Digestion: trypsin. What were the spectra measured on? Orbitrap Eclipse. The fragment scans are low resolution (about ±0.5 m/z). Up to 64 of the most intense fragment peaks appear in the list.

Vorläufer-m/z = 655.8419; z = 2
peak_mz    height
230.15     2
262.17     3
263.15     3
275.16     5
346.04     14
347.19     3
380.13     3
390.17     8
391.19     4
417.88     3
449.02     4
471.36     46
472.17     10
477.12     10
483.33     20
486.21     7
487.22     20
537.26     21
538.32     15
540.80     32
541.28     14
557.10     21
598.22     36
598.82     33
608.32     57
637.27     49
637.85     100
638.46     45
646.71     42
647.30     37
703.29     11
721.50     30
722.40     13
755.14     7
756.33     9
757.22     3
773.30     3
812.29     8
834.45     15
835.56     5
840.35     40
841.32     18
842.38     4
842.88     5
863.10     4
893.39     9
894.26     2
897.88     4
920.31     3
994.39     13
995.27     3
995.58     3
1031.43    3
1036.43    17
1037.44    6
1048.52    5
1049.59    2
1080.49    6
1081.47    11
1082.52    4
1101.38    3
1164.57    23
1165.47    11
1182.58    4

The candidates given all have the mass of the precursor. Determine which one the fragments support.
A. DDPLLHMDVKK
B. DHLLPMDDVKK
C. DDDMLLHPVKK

C

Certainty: very strong
Peak annotations:
  275.16 y2
  346.04 b3
  417.88 y7²⁺
  449.02 a4
  471.36 y4
  472.17 y4 iso1
  477.12 b4
  483.33 y8²⁺
  540.80 y9²⁺
  598.22 y10²⁺
  608.32 y5
  646.71 prec-H2O²⁺
  703.29 b6
  721.50 y6
  722.40 y6 iso1
  834.45 y7
  835.56 y7 iso1
  840.35 b7
  841.32 b7 iso1
  920.31 b8-NH3
  1036.43 b9
  1037.44 b9 iso1
  1164.57 b10
  1165.47 b10 iso1